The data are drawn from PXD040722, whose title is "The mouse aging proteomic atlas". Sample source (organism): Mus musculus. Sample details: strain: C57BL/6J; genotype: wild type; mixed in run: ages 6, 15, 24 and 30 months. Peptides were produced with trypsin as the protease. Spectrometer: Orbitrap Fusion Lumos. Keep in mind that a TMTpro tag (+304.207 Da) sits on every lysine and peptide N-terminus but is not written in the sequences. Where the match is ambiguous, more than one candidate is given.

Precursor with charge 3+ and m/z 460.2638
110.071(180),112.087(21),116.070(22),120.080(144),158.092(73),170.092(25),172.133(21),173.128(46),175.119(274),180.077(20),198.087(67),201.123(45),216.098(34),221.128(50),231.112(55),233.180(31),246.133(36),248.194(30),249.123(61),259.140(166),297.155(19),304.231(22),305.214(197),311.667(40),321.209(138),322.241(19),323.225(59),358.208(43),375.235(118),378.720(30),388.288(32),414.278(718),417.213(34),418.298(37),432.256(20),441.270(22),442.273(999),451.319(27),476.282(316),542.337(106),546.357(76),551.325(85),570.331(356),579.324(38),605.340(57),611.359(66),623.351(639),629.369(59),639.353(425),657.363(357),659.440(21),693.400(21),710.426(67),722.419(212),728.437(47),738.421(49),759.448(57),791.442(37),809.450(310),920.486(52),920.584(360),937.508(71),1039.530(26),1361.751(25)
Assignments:
110.07: imm H
112.09: imm R-17
120.08: imm F
158.09: y1-17
173.13: internal TV-28
175.12: y1
198.09: internal QS-18
201.12: internal TV
216.10: internal QS
221.13: internal FT-28
231.11: internal FT-18
249.12: internal FT
259.14: y2-17
305.21: tag ion
358.21: y3-17
375.24: y3
378.72: b4^2
414.28: a1
442.27: b1
476.28: y4
542.34: a2
570.33: b2
605.34: y5-18
623.35: y5
629.37: a3
639.35: b3-18
657.36: b3
722.42: y6
738.42: b4-18
791.44: y7-18
809.45: y7
920.49: y8-17
937.51: y8
Best candidate: HQSVFTVTR
Est. probability: 99%
PTMs: only the fixed ones; Calculated mass: 1377.7689 Da; Matched intensity: 80%; Cleavages seen: 7 of 8; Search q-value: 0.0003